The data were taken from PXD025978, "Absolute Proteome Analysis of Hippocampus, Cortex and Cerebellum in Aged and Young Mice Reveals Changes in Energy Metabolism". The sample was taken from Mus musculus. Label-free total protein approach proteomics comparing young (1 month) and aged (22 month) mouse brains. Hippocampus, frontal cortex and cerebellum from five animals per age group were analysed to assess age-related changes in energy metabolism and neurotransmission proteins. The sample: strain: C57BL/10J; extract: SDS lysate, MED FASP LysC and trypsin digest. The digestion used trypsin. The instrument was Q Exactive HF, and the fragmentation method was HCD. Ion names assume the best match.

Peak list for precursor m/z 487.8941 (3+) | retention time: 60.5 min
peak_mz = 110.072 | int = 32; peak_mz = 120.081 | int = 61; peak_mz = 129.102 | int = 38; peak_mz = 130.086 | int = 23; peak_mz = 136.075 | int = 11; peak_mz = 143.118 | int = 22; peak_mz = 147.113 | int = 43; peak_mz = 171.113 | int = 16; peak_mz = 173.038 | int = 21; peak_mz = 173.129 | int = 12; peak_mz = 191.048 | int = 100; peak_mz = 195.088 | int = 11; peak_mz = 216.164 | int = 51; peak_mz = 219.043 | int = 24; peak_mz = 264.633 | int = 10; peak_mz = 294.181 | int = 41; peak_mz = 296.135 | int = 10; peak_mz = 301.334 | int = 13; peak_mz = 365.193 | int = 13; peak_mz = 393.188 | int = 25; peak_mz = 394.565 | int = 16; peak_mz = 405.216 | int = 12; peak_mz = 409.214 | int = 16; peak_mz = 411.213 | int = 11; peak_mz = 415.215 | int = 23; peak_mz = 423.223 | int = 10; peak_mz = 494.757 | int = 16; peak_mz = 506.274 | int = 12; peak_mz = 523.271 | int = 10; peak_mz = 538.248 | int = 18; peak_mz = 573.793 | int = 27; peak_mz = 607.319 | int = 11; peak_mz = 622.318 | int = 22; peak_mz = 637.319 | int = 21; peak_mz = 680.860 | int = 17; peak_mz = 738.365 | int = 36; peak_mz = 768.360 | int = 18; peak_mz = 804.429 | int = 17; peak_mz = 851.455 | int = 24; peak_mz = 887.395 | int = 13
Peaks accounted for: 110.072 H immonium | 120.081 F immonium | 129.102 y1-H2O | 130.086 y1-NH3 | 147.113 y1 | 191.048 a2 | 195.088 internal GH | 219.043 b2 | 294.181 y2 | 296.135 internal TGH | 393.188 internal PTGH | 405.216 y3-H2O | 415.215 y11+++ | 423.223 y3 | 494.757 y8++ | 506.274 internal PTGHL | 523.271 y9++ | 538.248 y4 | 573.793 y10++ | 607.319 internal PTGHLT | 622.318 y11++ | 637.319 y5 | 738.365 y6 | 851.455 y7
Best candidate: DCPTGHLTVDEFK
How sure: confident
PTMs: none | Theoretical neutral mass: 1460.6606 Da | Matched intensity: 70% | Protein: Hippocalcin-like protein 1 (Hpcal1, P62748) | Measured neutral mass: 1460.660 Da | Order taken from the database: D1-C2